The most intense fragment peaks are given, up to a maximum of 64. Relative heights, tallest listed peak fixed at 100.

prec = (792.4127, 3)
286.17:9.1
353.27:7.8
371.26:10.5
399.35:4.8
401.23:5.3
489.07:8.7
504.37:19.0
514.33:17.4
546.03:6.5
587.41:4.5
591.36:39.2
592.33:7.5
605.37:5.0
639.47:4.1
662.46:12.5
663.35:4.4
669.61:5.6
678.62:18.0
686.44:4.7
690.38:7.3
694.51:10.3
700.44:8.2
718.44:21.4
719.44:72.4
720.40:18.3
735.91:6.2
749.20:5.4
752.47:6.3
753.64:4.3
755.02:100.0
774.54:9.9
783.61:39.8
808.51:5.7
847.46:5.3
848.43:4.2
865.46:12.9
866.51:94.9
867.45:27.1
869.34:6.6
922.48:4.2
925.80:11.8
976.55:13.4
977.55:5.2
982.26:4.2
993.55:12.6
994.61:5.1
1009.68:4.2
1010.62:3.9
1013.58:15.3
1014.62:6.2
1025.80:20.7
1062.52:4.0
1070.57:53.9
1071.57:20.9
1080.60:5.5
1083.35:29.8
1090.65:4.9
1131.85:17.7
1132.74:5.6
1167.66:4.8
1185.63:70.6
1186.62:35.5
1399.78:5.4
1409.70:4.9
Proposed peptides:
* IPN(+0.98)SIILEQFENPANPIAHEK [favoured]
Measured neutral mass: 2374.216 Da
Annotated peaks: {"755.02": "y20^3", "1083.35": "y19^2", "1025.80": "y18^2", "1131.85": "y20^2", "976.55": "y9", "925.80": "y16^2", "694.51": "y6", "489.07": "y9^2", "700.44": "b12^2", "546.03": "y10^2", "752.47": "b7", "808.51": "y7", "1399.78": "b12", "977.55": "y9 iso1", "1090.65": "y10", "1009.68": "b9", "639.47": "b6"}

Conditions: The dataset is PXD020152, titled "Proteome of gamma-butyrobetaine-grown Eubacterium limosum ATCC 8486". Sample from Eubacterium limosum. Experimental condition: strain: ATCC 8486; genome: CP019962.1; material: cells; treatment: gamma-butyrobetaine as growth substrate; dose: 50 mM; medium: defined anaerobic low salt medium. The protease used was trypsin. MS used: Orbitrap Fusion. The fragment scans are low resolution (about ±0.5 m/z).